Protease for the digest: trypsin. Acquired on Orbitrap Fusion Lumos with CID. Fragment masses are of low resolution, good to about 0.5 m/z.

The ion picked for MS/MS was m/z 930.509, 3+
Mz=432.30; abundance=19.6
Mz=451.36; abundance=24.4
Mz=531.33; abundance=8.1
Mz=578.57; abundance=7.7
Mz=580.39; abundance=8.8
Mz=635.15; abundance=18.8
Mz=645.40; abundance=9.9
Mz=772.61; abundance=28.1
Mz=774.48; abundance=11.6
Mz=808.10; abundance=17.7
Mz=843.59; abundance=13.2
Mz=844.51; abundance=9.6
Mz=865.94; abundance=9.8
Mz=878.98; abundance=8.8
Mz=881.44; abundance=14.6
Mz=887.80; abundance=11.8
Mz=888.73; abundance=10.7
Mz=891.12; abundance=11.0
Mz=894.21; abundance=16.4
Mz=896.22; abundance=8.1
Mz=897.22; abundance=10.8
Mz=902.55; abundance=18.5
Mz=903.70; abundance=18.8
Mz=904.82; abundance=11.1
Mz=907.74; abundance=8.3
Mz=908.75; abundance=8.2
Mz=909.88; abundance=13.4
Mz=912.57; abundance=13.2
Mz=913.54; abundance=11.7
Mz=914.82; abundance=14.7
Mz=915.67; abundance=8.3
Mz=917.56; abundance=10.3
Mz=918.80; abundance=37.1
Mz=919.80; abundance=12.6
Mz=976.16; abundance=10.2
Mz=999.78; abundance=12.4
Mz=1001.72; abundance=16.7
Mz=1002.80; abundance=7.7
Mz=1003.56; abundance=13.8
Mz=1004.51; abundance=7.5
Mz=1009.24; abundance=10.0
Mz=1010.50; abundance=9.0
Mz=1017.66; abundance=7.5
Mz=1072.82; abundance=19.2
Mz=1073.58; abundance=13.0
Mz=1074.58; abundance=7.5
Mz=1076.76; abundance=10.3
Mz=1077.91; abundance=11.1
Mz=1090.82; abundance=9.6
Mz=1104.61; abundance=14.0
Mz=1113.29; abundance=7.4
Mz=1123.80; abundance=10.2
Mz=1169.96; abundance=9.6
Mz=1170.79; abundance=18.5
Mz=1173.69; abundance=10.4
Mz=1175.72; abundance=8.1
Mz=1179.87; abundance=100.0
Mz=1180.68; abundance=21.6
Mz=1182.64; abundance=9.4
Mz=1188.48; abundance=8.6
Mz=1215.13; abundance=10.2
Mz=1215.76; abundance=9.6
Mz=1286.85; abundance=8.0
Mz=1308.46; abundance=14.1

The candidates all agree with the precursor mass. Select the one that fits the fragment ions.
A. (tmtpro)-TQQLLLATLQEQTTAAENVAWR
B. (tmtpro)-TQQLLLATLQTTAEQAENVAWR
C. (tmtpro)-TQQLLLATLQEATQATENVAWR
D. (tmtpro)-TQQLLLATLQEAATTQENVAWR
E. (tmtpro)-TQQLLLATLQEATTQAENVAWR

Option: D; peptide: (tmtpro)-TQQLLLATLQEAATTQENVAWR. Compare the matched b and y ions: 10 for A, 9 for B, 11 for C, 14 for D and 11 for E.

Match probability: 99%
Explained peaks:
* 1179.87 = b_19^2
* 772.61 = b_11^2
* 432.30 = y_3
* 1072.82 = b_7
* 902.55 = y_7
* 808.10 = b_12^2
* 1001.72 = b_6
* 894.21 = b_14^2
* 1308.46 = b_21^2
* 1104.61 = y_9
* 1003.56 = y_8
* 843.59 = b_13^2
* 774.48 = y_6
* 1173.69 = b_8
* 645.40 = y_5
* 531.33 = y_4
* 1175.72 = y_10
* 1286.85 = b_9
* 1002.80 = b_6 13C
* 1004.51 = y_8 13C